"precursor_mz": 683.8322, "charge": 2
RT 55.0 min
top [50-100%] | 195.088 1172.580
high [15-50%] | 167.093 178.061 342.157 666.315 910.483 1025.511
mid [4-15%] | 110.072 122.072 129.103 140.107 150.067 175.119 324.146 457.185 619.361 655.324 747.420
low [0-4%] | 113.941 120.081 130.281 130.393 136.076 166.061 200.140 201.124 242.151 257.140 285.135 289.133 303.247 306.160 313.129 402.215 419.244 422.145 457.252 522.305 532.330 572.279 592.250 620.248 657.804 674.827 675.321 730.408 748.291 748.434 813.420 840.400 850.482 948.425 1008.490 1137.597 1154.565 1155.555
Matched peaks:
y_1: 175.119
y_2: 306.160
y_3: 419.244
y_4: 532.330
y_5: 619.361
y_6: 747.420
y_7: 910.483
y_8: 1025.511
y_9: 1172.580
y_10^2+: 655.324
b_2: 195.088
b_3: 342.157
b_4: 457.185
b_5: 620.248
b_8: 948.425
y_2-NH3: 289.133
y_3-NH3: 402.215
y_8-NH3: 1008.490
y_9-H2O: 1154.565
y_9-NH3: 1155.555
b_3-H2O: 324.146
a_2: 167.093
a_5: 592.250
p-H2O^2+: 674.827
p-NH3^2+: 675.321
internal SL: 201.124
internal HF-CO: 257.140
internal HF: 285.135
imm H: 110.072
imm F: 120.081
imm Y: 136.076
Hits:
1) GHFDYQSLLMR, 0.99
Modified residues: none; Formula: C61H91N17O17S; Mass error: -0.1 ppm; Explained intensity: 77%; Cleavages seen: 10 of 10; Protein: Ubiquitin-conjugating enzyme E2 Z (UBE2Z, Q9H832); Order taken from the database: none

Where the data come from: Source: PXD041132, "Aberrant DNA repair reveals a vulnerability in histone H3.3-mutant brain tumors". The sample was sourced from Homo sapiens. The study asks how pediatric glioma histone H3.3 mutations (K27M, G34R, G34V) affect histone modifications alongside aberrant DNA repair. U2OS cells expressing SNAP-tagged wild-type or mutant H3.3 were extracted, and histone bands were profiled for post-translational modifications by label-free LC-MS/MS, with solvent blanks included. Sample conditions: strain: U2OS; material: cells (histone gel bands from total extract). Proteolytic enzyme: trypsin. MS2 spectra: HCD, acquired on Q Exactive HF.